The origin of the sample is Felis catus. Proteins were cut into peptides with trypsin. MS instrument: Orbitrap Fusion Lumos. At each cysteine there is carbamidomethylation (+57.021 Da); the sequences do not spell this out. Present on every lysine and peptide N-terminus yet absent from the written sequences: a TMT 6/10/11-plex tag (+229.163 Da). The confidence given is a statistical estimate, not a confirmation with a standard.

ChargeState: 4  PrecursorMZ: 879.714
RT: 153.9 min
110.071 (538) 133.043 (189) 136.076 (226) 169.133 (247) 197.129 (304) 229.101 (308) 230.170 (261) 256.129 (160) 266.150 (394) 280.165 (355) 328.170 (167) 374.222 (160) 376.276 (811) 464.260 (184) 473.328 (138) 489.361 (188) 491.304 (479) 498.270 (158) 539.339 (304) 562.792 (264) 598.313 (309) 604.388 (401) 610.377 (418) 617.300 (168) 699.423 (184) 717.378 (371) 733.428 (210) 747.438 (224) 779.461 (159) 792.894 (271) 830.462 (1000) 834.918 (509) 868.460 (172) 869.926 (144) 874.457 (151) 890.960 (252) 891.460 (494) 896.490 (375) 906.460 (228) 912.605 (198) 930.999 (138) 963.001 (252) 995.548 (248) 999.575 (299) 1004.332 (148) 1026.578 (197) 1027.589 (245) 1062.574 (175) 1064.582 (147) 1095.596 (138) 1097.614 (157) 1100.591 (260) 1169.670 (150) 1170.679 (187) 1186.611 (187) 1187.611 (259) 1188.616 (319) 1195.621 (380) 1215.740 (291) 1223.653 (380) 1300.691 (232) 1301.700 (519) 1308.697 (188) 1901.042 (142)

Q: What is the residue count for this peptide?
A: Number of residues: 27.

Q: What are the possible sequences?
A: HLEGLSEEAIM[Oxidation]ELNLPTGIPMVYELDK
Confidence: 99%

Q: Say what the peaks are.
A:
ion	m/z
y1	376.28
y2	491.30
y3	604.39
y4	733.43
y5	896.49
y8	1223.65
b5	779.46
b7	995.55
b7++	498.27
b8++	562.79
b9	1195.62
b9++	598.31
b10	1308.70
b12++	792.89
b14++	906.46
b15++	963.00
b20-H2O++	1186.61
internal-PTG	256.13
internal-PMV	328.17
H immonium	110.07
Y immonium	136.08
tag ion	230.17

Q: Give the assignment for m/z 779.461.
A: m/z 779.461 = b5; the first 5 residues (HLEGL), charge 1+.

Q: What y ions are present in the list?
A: y1, y2, y3, y4, y5 and y8.